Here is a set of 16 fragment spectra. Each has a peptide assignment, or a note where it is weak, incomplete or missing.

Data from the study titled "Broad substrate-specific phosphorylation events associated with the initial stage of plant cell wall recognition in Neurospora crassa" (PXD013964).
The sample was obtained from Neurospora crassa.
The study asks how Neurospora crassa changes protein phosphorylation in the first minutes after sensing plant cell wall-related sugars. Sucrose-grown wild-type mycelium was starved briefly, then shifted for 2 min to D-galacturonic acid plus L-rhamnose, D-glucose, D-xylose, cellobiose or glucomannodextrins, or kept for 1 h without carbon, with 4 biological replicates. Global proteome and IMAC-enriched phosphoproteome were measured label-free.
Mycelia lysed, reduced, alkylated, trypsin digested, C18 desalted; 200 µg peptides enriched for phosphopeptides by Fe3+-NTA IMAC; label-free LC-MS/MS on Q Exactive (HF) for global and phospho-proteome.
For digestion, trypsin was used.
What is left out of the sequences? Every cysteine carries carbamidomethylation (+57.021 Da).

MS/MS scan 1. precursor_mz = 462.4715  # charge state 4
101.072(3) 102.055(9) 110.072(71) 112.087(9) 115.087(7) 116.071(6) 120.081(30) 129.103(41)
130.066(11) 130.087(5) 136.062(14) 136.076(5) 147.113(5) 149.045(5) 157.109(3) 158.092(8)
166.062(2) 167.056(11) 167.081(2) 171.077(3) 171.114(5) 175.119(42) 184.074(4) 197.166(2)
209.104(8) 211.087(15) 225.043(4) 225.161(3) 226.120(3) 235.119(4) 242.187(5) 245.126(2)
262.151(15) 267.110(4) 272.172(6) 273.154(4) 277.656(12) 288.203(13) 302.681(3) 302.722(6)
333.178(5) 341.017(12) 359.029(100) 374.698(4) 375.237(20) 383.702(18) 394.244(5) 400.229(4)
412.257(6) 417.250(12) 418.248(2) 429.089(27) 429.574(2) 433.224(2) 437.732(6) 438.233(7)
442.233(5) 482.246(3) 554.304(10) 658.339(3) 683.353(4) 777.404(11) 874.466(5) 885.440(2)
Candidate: GRERPS[+79.9663]TPTTEHELR with an M+1 precursor
Confidence: weak
Also possible: GRERPST[+79.9663]PTTEHELR with an M+1 precursor [very weak]
The fragments leave the site open.
Precursor neutral mass: 1845.857 Da (M+1 peak)
Assignments under the best match: y1 at 175.119, y2 at 288.203, y3 at 417.250, y4 at 554.304, y4^2 at 277.656, y5 at 683.353, y7 at 885.440, y1-H2O at 157.109, y1-NH3 at 158.092, b4-NH3 at 482.246, b6-H3PO4^2 at 333.178, b7-H3PO4^2 at 383.702, Imm-E at 102.055, Imm-H at 110.072, Imm-R-NH3 at 112.087

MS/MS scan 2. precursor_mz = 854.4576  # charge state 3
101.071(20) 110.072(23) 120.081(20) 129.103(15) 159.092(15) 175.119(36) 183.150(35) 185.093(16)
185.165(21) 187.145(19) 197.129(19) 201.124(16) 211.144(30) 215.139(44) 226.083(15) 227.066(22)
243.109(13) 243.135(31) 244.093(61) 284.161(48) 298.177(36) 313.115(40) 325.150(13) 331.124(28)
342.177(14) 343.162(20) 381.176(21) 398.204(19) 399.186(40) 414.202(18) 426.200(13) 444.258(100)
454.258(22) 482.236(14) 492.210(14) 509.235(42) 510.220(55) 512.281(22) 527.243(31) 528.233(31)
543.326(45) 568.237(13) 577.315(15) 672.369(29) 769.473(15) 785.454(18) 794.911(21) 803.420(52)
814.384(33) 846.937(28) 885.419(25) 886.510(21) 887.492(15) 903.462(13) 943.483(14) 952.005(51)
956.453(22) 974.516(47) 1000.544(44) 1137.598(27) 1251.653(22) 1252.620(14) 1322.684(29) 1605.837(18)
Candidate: QDSLTIPLSPSVANHNTIEVPATR with an M+1 precursor
Confidence: very strong
Also possible: -
Chemical formula: C110H182N32O38
Calculated mass: 2559.3293 Da
Intensity explained: 63%
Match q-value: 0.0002
Precursor neutral mass: 2560.351 Da (M+1 peak)
Assignments: y1 at 175.119, y4 at 444.258, y5 at 543.326, y6 at 672.369, y7 at 785.454, y9 at 1000.544, y10 at 1137.598, y11 at 1251.653, y12 at 1322.684, y15 at 1605.837, y15^2 at 803.420, y16^2 at 846.937, y18^2 at 952.005, b2 at 244.093, b3 at 331.124, y15-NH3^2 at 794.911, b2-H2O at 226.083, b2-NH3 at 227.066, b3-H2O at 313.115, b4-H2O at 426.200, b5-H2O at 527.243, b5-NH3 at 528.233, a1 at 101.071, int IP-CO at 183.150, int SP at 185.093, int LT-CO at 187.145, int VP at 197.129, int SL at 201.124, int IP at 211.144, int LT at 215.139, int IE at 243.135, int PSV at 284.161, int PLS at 298.177, Imm-H at 110.072

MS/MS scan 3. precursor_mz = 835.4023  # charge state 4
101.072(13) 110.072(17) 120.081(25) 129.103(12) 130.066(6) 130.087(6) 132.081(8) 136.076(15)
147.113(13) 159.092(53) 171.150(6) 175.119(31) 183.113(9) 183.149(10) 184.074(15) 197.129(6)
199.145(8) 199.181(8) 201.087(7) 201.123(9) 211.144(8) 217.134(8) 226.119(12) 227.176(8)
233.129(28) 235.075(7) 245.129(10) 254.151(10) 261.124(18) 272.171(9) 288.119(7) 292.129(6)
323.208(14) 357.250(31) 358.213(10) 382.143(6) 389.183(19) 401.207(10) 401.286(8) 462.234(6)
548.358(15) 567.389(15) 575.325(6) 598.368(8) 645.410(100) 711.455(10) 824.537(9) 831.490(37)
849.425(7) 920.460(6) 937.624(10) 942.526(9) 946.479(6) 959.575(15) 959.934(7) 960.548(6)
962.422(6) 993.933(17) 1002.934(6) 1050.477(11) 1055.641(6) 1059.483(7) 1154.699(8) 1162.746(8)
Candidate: SM[+15.9949]FWHNNQLTSSHPYASLPYQWPFLLR with an M+2 precursor
Confidence: weak
Also possible: SM[+15.9949]FWHNNQLTSSHPYASLPYQ[+0.9840]WPFLLR with an M+1 precursor [weak]
Either deamidation, or the instrument picked a heavier isotope.
Precursor neutral mass: 3337.580 Da (M+2 peak)
Assignments under the best match: y1 at 175.119, y3 at 401.286, y4 at 548.358, y5 at 645.410, y5^2 at 323.208, y6 at 831.490, b2 at 235.075, b3 at 382.143, b17^2 at 1002.934, b18^2 at 1059.483, y7-NH3 at 942.526, b17-H2O^2 at 993.933, b18-H2O^2 at 1050.477, int SL-H2O at 183.113, int LP-CO at 183.149, int LL-CO at 199.181, int SL at 201.123, int LP at 211.144, int PF-CO at 217.134, int LL at 227.176, int PY-CO at 233.129, int PF at 245.129, int PY at 261.124, int YQ at 292.129, int PFL at 358.213, int PYQ at 389.183, Imm-Q at 101.072, Imm-H at 110.072, Imm-F at 120.081, Imm-Y at 136.076, Imm-W at 159.092

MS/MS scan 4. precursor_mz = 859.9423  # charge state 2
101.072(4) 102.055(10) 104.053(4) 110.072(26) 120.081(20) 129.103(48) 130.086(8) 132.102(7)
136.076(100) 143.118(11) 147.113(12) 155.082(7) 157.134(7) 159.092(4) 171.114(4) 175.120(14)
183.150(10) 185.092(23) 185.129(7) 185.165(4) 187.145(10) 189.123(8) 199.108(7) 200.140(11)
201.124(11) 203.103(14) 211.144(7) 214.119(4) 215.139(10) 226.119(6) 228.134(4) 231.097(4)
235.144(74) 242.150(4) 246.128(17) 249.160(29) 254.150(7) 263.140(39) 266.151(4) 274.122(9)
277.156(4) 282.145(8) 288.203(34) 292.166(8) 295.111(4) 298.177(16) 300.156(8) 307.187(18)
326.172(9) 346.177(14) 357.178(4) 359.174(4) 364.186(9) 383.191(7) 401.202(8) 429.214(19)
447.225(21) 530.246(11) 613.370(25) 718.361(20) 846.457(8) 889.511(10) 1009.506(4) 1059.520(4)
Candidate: YVTTIMYKPTTTEGI with an M+1 precursor
Confidence: very strong
Also possible: -
Chemical formula: C78H124N16O25S
Calculated mass: 1716.8644 Da
Intensity explained: 39%
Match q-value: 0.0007
Precursor neutral mass: 1717.870 Da (M+1 peak)
Assignments: y1 at 132.102, y2 at 189.123, y7 at 718.361, y8 at 846.457, b2 at 263.140, b3 at 364.186, y2-H2O at 171.114, y3-H2O at 300.156, y4-H2O at 401.202, b3-H2O at 346.177, b4-H2O at 447.225, a2 at 235.144, int PTTTE at 530.246, Imm-E at 102.055, Imm-M at 104.053, Imm-Y at 136.076

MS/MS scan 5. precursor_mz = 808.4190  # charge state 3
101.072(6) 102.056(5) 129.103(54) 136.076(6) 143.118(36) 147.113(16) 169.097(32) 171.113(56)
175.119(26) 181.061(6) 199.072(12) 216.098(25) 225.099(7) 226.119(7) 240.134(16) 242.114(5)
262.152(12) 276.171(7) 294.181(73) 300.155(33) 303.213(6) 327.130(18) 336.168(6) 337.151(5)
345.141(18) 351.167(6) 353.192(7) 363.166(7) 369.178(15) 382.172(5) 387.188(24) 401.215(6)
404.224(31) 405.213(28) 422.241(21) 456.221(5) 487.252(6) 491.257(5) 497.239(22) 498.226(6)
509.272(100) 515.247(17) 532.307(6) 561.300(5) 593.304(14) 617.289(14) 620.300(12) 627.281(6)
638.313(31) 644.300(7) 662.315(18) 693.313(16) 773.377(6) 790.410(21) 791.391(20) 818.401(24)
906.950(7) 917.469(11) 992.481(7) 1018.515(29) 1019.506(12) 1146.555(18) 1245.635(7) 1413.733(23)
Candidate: QNKPAAPGSSAPAVQTVEQEEKR with an M+1 precursor
Confidence: strong
Also possible: -
Chemical formula: C101H168N32O37
Calculated mass: 2421.2248 Da
Intensity explained: 17%
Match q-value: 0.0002
Precursor neutral mass: 2422.235 Da (M+1 peak)
Assignments: y1 at 175.119, y2 at 303.213, y4 at 561.300, y6 at 818.401, y7 at 917.469, y8 at 1018.515, y10 at 1245.635, y12 at 1413.733, y17^2 at 906.950, b2-H2O at 225.099, b3-H2O at 353.192, b4-NH3^2 at 226.119, b6-NH3 at 593.304, b11-NH3 at 992.481, a1 at 101.072, Imm-E at 102.056

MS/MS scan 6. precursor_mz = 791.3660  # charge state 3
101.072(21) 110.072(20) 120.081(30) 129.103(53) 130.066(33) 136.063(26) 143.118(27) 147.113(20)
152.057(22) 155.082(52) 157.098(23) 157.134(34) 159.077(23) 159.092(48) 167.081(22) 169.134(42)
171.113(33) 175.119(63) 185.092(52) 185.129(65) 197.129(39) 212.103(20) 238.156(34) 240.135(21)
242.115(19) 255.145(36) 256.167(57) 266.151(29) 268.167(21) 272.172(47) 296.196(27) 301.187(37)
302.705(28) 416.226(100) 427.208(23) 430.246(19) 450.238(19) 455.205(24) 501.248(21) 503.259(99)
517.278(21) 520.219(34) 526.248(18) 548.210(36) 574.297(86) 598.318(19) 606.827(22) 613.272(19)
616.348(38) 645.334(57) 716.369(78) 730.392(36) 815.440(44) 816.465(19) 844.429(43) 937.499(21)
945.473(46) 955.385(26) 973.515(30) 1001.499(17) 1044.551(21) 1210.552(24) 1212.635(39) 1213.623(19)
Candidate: SPS[+79.9663]PVPGGGWASPGLTNNLSPSGR
Confidence: weak
Also possible: S[+79.9663]PSPVPGGGWASPGLTNNLSPSGR [very weak]; SPSPVPGGGWAS[+79.9663]PGLTNNLSPSGR [very weak]
The fragments leave the site open.
Precursor neutral mass: 2371.076 Da
Assignments under the best match: y1 at 175.119, y4 at 416.226, y5 at 503.259, y6 at 616.348, y7 at 730.392, y8 at 844.429, y9 at 945.473, y12 at 1212.635, y12^2 at 606.827, b2 at 185.092, b5 at 548.210, b2-H2O at 167.081, b5-H3PO4 at 450.238, a2 at 157.098, a5 at 520.219, int PGG at 212.103, int SPG at 242.115, int PGL at 268.167, int PGGGW at 455.205, Imm-W at 159.092

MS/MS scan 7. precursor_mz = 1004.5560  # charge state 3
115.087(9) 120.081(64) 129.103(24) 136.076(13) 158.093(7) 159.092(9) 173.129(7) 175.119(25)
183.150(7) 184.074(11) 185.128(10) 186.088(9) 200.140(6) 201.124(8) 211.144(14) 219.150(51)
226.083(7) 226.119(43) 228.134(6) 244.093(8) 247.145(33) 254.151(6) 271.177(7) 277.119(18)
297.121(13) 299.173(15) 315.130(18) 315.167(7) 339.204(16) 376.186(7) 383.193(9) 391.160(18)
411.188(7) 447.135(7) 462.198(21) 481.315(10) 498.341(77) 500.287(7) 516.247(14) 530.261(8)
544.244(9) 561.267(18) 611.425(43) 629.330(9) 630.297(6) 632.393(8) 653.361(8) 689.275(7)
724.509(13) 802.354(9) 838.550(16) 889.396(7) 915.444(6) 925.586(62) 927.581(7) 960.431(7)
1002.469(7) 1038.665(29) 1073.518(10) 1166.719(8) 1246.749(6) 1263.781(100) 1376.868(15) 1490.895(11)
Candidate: VFENALASLSEDDKNLPQISNILPLLR with an M+2 precursor
Confidence: very strong
Also possible: -
Chemical formula: C134H221N35O43
Calculated mass: 3008.6183 Da
Intensity explained: 82%
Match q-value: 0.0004
Precursor neutral mass: 3010.646 Da (M+2 peak)
Assignments: y1 at 175.119, y4 at 498.341, y5 at 611.425, y6 at 724.509, y7 at 838.550, y8 at 925.586, y9 at 1038.665, y10 at 1166.719, y11 at 1263.781, y11^2 at 632.393, y12 at 1376.868, y13 at 1490.895, b2 at 247.145, b3 at 376.186, b5 at 561.267, y1-NH3 at 158.093, y2-NH3 at 271.177, y4-NH3 at 481.315, y11-NH3 at 1246.749, b5-NH3 at 544.244, a2 at 219.150, int SL-CO at 173.129, int LP-CO at 183.150, int AL at 185.128, int NA at 186.088, int NL-CO at 200.140, int SL at 201.124, int LP at 211.144, int EN-H2O at 226.083, int PQ at 226.119, int NL at 228.134, int EN at 244.093, int FE at 277.119, int ENA-H2O at 297.121, int NAL at 299.173, int ENA at 315.130, int ISN at 315.167, int LPQ at 339.204, int FEN at 391.160, int SEDD at 447.135, int FENA at 462.198, int PQISNI at 653.361, Imm-F at 120.081

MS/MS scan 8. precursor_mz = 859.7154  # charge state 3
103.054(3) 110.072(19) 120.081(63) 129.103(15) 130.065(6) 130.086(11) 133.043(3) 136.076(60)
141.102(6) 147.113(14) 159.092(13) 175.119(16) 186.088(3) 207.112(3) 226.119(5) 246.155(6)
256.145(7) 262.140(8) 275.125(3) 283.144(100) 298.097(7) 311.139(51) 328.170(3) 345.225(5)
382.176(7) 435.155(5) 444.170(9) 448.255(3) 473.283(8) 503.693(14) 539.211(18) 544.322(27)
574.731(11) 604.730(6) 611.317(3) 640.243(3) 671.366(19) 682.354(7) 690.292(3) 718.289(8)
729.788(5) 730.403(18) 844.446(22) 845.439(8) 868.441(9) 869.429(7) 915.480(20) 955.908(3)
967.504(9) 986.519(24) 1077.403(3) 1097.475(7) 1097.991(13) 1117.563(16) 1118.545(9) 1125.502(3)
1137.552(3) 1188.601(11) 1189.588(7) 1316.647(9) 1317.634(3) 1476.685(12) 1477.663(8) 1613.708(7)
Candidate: FYAPWCHHCQAMAANWAQVAR with an M+2 precursor
Confidence: very strong
Also possible: -
Chemical formula: C115H159N35O28S3
Calculated mass: 2574.1256 Da
Intensity explained: 68%
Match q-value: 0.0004
Precursor neutral mass: 2576.124 Da (M+2 peak)
Assignments: y1 at 175.119, y2 at 246.155, y3 at 345.225, y4 at 473.283, y5 at 544.322, y6 at 730.403, y7 at 844.446, y8 at 915.480, y9 at 986.519, y10 at 1117.563, y11 at 1188.601, y12 at 1316.647, y13 at 1476.685, y16^2 at 955.908, y18^2 at 1097.475, b2 at 311.139, b3 at 382.176, b11^2 at 729.788, a2 at 283.144, int AN at 186.088, int HH at 275.125, int CH at 298.097, int CHH at 435.155, int PWC at 444.170, int PWCHH at 718.289, Imm-H at 110.072, Imm-F at 120.081, Imm-C(cam) at 133.043, Imm-Y at 136.076, Imm-W at 159.092

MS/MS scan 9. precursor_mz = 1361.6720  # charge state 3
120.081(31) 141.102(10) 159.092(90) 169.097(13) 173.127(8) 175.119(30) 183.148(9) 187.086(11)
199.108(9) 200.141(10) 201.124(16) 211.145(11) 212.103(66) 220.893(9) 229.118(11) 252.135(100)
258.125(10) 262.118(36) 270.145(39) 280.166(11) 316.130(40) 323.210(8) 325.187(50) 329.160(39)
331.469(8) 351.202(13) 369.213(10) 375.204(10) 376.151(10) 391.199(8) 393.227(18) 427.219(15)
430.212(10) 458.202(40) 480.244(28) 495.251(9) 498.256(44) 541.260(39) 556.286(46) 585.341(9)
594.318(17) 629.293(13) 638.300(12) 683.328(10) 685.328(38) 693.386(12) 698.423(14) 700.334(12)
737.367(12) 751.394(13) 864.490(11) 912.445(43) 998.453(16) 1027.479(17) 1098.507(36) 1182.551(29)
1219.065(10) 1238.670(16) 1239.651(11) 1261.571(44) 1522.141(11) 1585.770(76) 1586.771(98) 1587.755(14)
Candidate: AAWEPTVENPIIFNLPATVEMATPNIYADQVEYFAR with an M+2 precursor
Confidence: weak
Also possible: AAWEPTVENPIIFN[+0.9840]LPATVEMATPNIYADQVEYFAR with an M+1 precursor [very weak]
Either deamidation, or the instrument picked a heavier isotope.
Precursor neutral mass: 4081.994 Da (M+2 peak)
Assignments under the best match: y1 at 175.119, y3 at 393.227, y4 at 556.286, y5 at 685.328, y7 at 912.445, y8 at 1027.479, y9 at 1098.507, y10 at 1261.571, y13 at 1585.770, b3 at 329.160, b4 at 458.202, b9 at 998.453, b6-H2O at 638.300, b7-H2O at 737.367, int PAT-H2O at 252.135, int PAT at 270.145, int NPI at 325.187, int PATV at 369.213, int IFN at 375.204, int NIY at 391.199, int EPTV at 427.219, int PATVE at 498.256, int PTVEN at 541.260, int PIIFN at 585.341, int PATVEM at 629.293, int PIIFNL at 698.423, Imm-F at 120.081, Imm-W at 159.092, y13+i at 1586.771

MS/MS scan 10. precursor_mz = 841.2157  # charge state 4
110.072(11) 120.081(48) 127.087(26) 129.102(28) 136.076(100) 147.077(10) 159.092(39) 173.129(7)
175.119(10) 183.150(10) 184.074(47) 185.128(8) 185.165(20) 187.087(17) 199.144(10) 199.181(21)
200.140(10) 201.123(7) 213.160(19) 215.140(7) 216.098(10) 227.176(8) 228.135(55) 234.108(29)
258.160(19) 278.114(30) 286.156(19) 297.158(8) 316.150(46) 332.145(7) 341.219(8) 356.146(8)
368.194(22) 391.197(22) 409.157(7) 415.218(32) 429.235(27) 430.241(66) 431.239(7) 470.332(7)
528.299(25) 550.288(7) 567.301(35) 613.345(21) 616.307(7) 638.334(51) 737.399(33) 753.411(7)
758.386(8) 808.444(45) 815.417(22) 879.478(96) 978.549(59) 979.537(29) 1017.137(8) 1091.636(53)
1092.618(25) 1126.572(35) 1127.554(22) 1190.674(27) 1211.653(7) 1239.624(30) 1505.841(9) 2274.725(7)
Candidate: VWDSIRPNSAIYNLLLSDIVLVAAVAHPTGR with an M+1 precursor
Confidence: strong
Also possible: -
Chemical formula: C153H246N42O43
Calculated mass: 3359.8354 Da
Intensity explained: 69%
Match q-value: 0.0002
Precursor neutral mass: 3360.834 Da (M+1 peak)
Assignments: y1 at 175.119, y4 at 430.241, y5 at 567.301, y6 at 638.334, y7 at 737.399, y8 at 808.444, y9 at 879.478, y10 at 978.549, y11 at 1091.636, y15 at 1505.841, y15^2 at 753.411, b2 at 286.156, b10 at 1126.572, b11 at 1239.624, b14^2 at 815.417, y9-H2O^2 at 431.239, a2 at 258.160, a11 at 1211.653, int SI-CO at 173.129, int AI at 185.128, int IV-CO at 185.165, int LL-CO at 199.181, int NL-CO at 200.140, int SI at 201.123, int IV at 213.160, int LL at 227.176, int NL at 228.135, int YN at 278.114, int DSI at 316.150, int NLL at 341.219, int IYN at 391.197, int SDIV at 415.218, int LLSD at 429.235, Imm-H at 110.072, Imm-Y at 136.076, Imm-W at 159.092

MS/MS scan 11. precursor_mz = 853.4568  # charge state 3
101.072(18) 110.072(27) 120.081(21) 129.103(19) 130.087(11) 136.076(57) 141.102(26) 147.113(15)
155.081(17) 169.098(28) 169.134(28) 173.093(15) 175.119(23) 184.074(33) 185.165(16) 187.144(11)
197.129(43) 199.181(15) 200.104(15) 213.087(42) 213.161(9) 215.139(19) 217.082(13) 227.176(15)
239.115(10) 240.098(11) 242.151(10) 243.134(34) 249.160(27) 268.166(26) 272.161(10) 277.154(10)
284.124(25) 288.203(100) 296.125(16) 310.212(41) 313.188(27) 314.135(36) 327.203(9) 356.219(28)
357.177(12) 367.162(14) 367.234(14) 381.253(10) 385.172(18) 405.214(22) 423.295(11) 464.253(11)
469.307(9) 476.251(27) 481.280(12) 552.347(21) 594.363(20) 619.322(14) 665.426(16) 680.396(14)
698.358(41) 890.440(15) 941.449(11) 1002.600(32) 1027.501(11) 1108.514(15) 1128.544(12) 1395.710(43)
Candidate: APDTPVLIEILPGLTHEQVMDLR with an M+1 precursor
Confidence: strong
Also possible: -
Chemical formula: C114H189N29O35S
Calculated mass: 2556.3622 Da
Intensity explained: 44%
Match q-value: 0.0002
Precursor neutral mass: 2557.349 Da (M+1 peak)
Assignments: y1 at 175.119, y2 at 288.203, y7 at 890.440, y8 at 1027.501, y9 at 1128.544, y12 at 1395.710, y12^2 at 698.358, b2 at 169.098, b3 at 284.124, b4 at 385.172, b4-H2O at 367.162, a2 at 141.102, a4 at 357.177, int LPG at 268.166, int GLT at 272.161, int PDT-H2O at 296.125, int PVL at 310.212, int PDT at 314.135, int LIE at 356.219, int ILPG at 381.253, int PVLI at 423.295, int PVLIEI at 665.426, Imm-Q at 101.072, Imm-H at 110.072

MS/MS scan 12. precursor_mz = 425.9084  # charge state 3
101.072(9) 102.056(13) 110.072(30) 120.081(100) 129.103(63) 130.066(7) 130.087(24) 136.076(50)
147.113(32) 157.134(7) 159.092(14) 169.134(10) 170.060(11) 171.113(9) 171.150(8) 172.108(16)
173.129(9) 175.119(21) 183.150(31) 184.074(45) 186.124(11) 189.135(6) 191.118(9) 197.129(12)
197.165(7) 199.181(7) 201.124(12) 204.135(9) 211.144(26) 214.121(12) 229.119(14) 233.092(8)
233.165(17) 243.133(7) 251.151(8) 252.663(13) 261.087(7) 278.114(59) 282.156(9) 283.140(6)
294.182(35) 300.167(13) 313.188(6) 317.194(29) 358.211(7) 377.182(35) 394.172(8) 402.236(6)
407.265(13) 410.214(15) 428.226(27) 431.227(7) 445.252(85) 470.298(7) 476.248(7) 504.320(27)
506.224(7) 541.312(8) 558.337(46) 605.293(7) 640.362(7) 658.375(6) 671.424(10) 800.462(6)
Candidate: YNVVEILQQR[+14.0157]
Confidence: strong
Also possible: -
Chemical formula: C57H94N16O17
Calculated mass: 1274.6983 Da
Intensity explained: 37%
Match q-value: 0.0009
Precursor neutral mass: 1274.703 Da
Assignments: y1 at 189.135, y2 at 317.194, y3 at 445.252, y4 at 558.337, y5 at 671.424, y6 at 800.462, b2 at 278.114, b3 at 377.182, b4 at 476.248, b5 at 605.293, y1-NH3 at 172.108, y2-NH3 at 300.167, y3-NH3 at 428.226, y4-NH3 at 541.312, b2-NH3 at 261.087, int NVV at 313.188, Imm-Q at 101.072, Imm-E at 102.056, Imm-Y at 136.076

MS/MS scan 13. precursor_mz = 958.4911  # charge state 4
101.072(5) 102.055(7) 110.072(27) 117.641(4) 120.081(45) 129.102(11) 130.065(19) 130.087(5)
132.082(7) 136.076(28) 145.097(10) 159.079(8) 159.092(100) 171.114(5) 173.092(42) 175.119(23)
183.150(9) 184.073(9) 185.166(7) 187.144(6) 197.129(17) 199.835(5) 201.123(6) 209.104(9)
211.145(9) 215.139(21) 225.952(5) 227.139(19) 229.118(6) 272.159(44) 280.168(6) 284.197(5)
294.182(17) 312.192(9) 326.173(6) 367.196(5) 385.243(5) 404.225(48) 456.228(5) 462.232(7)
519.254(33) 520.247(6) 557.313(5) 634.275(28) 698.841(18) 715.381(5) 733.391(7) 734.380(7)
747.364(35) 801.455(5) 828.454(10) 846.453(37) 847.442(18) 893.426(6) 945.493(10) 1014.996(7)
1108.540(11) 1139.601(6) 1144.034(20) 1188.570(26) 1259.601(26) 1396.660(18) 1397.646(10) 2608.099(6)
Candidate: TAVLSGGFLPLTSWLAGELGLDYAHANEVVIDDATGR with an M+2 precursor
Confidence: strong
Also possible: -
Chemical formula: C172H266N44O55
Calculated mass: 3827.9370 Da
Intensity explained: 72%
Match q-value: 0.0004
Precursor neutral mass: 3829.935 Da (M+2 peak)
Assignments: y1 at 175.119, y4 at 404.225, y5 at 519.254, y6 at 634.275, y7 at 747.364, y9 at 945.493, y11 at 1188.570, y12 at 1259.601, y13 at 1396.660, y13^2 at 698.841, y19^2 at 1014.996, b2 at 173.092, b3 at 272.159, b4 at 385.243, b8 at 733.391, b8-H2O at 715.381, b9-H2O at 828.454, a2 at 145.097, int LP-CO at 183.150, int LT-CO at 187.144, int LT-H2O at 197.129, int LS at 201.123, int AH at 209.104, int LP at 211.145, int LT at 215.139, int LD at 229.118, int AVL at 284.197, int PLT-H2O at 294.182, int PLT at 312.192, Imm-E at 102.055, Imm-H at 110.072, Imm-F at 120.081, Imm-Y at 136.076, Imm-W at 159.092

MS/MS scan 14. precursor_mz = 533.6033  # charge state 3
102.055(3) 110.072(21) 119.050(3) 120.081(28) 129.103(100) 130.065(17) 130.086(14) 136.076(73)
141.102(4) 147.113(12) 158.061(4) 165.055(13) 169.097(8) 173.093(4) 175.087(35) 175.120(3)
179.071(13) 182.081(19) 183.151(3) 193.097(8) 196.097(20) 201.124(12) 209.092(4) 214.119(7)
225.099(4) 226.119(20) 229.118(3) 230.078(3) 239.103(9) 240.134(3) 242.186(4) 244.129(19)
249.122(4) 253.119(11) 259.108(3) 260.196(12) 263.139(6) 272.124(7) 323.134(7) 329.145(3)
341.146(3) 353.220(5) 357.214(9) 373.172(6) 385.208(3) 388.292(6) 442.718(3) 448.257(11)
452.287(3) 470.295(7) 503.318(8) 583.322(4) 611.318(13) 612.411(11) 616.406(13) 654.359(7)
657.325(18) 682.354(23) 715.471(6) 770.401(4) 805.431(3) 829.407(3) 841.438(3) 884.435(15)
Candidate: VNDKTAEALKE[+14.0157]FGY
Confidence: moderate
Also possible: VNDKTAEALK[+14.0157]EFGY [very weak]
The fragments leave the site open.
Precursor neutral mass: 1597.788 Da
Assignments under the best match: y1 at 182.081, y2 at 239.103, y5 at 657.325, y6 at 770.401, y7 at 841.438, b2 at 214.119, b3 at 329.145, b8 at 829.407, b6-H2O at 611.318, int AEA at 272.124, int TAEA at 373.172, int AEAL at 385.208, Imm-E at 102.055, Imm-F at 120.081, Imm-Y at 136.076

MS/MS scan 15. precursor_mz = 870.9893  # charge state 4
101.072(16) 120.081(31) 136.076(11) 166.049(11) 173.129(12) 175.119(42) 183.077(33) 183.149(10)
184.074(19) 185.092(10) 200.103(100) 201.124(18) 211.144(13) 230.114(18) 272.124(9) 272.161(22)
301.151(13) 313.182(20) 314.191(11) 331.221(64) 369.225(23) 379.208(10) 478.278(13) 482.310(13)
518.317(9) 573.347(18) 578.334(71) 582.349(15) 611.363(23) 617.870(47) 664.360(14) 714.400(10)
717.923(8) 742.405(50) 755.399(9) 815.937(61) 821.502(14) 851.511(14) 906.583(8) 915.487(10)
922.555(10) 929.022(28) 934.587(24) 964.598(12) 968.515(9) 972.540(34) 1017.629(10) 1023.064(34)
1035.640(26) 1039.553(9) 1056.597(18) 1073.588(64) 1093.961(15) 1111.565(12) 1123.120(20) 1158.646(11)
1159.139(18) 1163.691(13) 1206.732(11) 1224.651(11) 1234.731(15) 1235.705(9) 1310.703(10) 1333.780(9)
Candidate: AQLAARPLLTQAVTTSILFGVGDVAAQQLVDRR with an M+2 precursor
Confidence: very strong
Also possible: -
Chemical formula: C153H260N46O46
Calculated mass: 3477.9420 Da
Intensity explained: 80%
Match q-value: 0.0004
Precursor neutral mass: 3479.928 Da (M+2 peak)
Assignments: y1 at 175.119, y2 at 331.221, y9 at 1056.597, y10^2 at 578.334, y12^2 at 664.360, y14^2 at 742.405, y15^2 at 815.937, y17^2 at 929.022, y18^2 at 972.540, y19^2 at 1023.064, y20^2 at 1073.588, y21^2 at 1123.120, y22^2 at 1158.646, y31^3 at 1093.961, b2 at 200.103, b6 at 611.363, b8 at 821.502, b9 at 934.587, b10 at 1035.640, b10^2 at 518.317, b11 at 1163.691, b11^2 at 582.349, b12 at 1234.731, b12^2 at 617.870, b14^2 at 717.923, y2-NH3 at 314.191, b2-NH3 at 183.077, b10-H2O at 1017.629, b11-H2O^2 at 573.347, a12 at 1206.732, int VT-CO at 173.129, int PL-CO at 183.149, int VT at 201.124, int PL at 211.144, int TQ at 230.114, int VGD at 272.124, int AVT at 272.161, int TQA at 301.151, Imm-Q at 101.072, Imm-F at 120.081, y22^2+i at 1159.139

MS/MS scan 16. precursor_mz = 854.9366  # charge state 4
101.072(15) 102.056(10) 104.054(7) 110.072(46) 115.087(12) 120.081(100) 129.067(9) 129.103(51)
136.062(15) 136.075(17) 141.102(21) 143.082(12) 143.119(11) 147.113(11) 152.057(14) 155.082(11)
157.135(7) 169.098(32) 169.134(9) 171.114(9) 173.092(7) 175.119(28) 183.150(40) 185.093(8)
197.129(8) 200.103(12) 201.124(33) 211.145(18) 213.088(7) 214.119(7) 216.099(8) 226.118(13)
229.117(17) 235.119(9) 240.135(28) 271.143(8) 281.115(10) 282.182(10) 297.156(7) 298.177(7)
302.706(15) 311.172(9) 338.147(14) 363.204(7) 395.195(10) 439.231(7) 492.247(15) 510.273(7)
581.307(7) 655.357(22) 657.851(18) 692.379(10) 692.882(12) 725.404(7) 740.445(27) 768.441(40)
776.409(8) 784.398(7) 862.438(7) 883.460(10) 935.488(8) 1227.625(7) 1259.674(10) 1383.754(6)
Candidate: SRPVSQLPPPAEPISSSGFPS[+79.9663]PATTHAHLNKK with an M+1 precursor
Confidence: very weak
Also possible: SRPVSQLPPPAEPISSSGFPSPATT[+79.9663]HAHLNKK with an M+1 precursor [very weak]; SRPVSQLPPPAEPISSSGFPSPAT[+79.9663]THAHLNKK with an M+1 precursor [very weak]
The fragments leave the site open.
Precursor neutral mass: 3415.717 Da (M+1 peak)
Assignments under the best match: y1 at 147.113, b6 at 655.357, b7 at 768.441, b12 at 1259.674, y1-H2O at 129.103, y13-H3PO4 at 1383.754, y13-H3PO4^2 at 692.379, b5-NH3 at 510.273, a7 at 740.445, int PIS at 298.177, int PPPA at 363.204, int PPAE at 395.195, int PPPAE at 492.247, Imm-Q at 101.072, Imm-E at 102.056, Imm-H at 110.072, Imm-F at 120.081, y13-H3PO4^2+i at 692.882